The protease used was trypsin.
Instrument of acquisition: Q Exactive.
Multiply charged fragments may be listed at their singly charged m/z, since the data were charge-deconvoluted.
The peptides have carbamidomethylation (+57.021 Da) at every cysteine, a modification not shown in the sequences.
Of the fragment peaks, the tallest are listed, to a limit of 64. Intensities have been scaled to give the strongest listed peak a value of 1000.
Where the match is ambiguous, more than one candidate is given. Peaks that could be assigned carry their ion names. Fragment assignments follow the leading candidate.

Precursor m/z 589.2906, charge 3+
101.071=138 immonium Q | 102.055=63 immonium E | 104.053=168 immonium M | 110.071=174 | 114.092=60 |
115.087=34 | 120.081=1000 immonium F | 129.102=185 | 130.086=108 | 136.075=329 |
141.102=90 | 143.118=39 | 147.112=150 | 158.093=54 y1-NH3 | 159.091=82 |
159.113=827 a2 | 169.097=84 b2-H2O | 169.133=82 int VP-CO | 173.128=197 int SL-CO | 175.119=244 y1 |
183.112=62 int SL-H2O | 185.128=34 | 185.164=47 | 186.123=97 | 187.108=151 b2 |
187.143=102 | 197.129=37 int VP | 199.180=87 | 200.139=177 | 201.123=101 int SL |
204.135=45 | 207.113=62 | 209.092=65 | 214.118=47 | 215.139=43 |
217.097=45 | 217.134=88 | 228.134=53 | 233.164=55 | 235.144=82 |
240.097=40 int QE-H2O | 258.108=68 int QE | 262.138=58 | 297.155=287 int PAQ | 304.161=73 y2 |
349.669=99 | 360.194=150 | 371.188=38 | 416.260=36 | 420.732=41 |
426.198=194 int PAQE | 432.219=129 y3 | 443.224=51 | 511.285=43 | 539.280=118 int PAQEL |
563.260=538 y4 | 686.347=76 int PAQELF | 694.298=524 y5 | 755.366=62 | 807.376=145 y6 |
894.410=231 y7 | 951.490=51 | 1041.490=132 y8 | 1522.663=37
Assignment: SVPAQELFSLMMQER
How sure: confident
Modifications: none | Elemental formula: C76H124N20O24S2 | Calculated mass: 1764.8539 Da | Matched intensity: 65% | Neutral mass: 1764.850 Da | Residues whose order the peaks leave open: S1-V2, P3-L7